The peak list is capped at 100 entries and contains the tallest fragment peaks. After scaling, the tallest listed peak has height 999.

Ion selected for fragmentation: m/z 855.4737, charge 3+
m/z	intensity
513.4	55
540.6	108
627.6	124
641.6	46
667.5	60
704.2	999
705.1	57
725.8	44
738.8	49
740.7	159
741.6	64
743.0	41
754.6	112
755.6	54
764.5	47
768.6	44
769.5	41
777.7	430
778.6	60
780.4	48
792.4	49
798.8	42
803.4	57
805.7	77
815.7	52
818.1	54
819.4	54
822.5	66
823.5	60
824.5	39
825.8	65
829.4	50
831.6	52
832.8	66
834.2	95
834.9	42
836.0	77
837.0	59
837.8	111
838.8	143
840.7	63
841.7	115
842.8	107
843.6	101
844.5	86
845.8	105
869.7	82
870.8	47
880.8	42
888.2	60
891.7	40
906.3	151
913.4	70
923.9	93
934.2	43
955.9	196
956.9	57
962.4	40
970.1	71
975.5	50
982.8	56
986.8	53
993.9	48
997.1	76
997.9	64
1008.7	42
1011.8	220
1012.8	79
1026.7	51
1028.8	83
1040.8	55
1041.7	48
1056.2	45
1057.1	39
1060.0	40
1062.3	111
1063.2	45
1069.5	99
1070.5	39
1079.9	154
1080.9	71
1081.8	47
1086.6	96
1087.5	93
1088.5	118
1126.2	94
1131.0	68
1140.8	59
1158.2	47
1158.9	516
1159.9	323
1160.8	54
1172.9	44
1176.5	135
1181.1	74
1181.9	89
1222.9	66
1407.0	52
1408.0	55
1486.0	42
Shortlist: {"SGGLLGGIVSGLFPDDPLELNPVLGK": "99%"}
PTMs: none; Molecular formula: C117H190N28O36; Precursor error: +3.7 ppm; Intensity explained: 49%; Cleavages seen: 13 of 25; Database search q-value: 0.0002; Protein match: Allene oxide synthase (SELMODRAFT_446021, D8SMK0); Position in protein: 96-121; Species: Selaginella moellendorffii; Observed mass: 2563.399 Da; Residues whose order the peaks leave open: S1-L5, G7-I8, P14-D16, N21-K26
Fragment ions: 627.6 (y6); 740.7 (y7); 869.7 (y8); 982.8 (y9); 1079.9 (y10); 540.6 (y10++); 1407.0 (y13); 704.2 (y13++); 777.7 (y14++); 834.2 (y15++); 906.3 (y17++); 955.9 (y18++); 1040.8 (y20++); 1069.5 (y21++); 754.6 (b9); 841.7 (b10); 1011.8 (b12); 1158.9 (b13); 1486.0 (b16); 1140.8 (b13-H2O); 741.6 (y7 iso1); 755.6 (b9 iso1); 870.8 (y8 iso1); 1012.8 (b12 iso1); 1080.9 (y10 iso1); 1159.9 (b13 iso1); 1408.0 (y13 iso1)

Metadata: The sample was taken from Selaginella moellendorffii. Experimental condition: run type: fraction series; material: green tissue; extract: native protein extract, size exclusion chromatography; fraction: SEC fraction 23. The proteins had been digested by trypsin. The instrument in this experiment was Orbitrap Fusion Lumos. Fragment masses are of low resolution, good to about 0.5 m/z.